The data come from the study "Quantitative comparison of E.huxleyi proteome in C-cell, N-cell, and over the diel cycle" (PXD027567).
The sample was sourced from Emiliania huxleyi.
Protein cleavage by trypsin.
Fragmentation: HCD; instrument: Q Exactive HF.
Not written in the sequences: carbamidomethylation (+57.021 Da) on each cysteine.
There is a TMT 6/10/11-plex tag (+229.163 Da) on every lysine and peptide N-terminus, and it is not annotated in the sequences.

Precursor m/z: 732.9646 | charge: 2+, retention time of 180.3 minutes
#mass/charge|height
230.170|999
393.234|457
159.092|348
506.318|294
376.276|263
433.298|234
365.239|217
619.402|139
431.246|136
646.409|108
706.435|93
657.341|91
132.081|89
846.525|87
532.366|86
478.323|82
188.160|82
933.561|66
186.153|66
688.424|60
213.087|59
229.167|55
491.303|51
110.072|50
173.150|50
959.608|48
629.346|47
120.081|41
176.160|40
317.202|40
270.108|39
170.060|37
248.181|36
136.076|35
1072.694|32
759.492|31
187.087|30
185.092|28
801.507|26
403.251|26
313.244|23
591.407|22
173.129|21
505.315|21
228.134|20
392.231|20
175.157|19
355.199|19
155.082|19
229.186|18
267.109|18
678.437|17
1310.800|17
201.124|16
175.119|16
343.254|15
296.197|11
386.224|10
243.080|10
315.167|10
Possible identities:
1. YLLSLNVGK	99%
Calculated mass: 1463.9117 Da | Precursor mass error: +2.0 ppm | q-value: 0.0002 | Order taken from the database: none
Peak labels:
ion	m/z
Y immonium	136.076
internal LS-CO	173.129
internal LS	201.124
internal LN	228.134
intact tag	230.170
internal SLN	315.167
a(1)	365.239
y(1)	376.276
b(1)	393.234
y(2)	433.298
a(2)	478.323
b(2)	506.318
y(3)	532.366
a(3)	591.407
b(3)	619.402
y(4)	646.409
a(4)	678.437
b(4)-H2O	688.424
b(4)	706.435
y(5)	759.492
b(5)-H2O	801.507
y(6)	846.525
b(6)	933.561
y(7)	959.608
y(8)	1072.694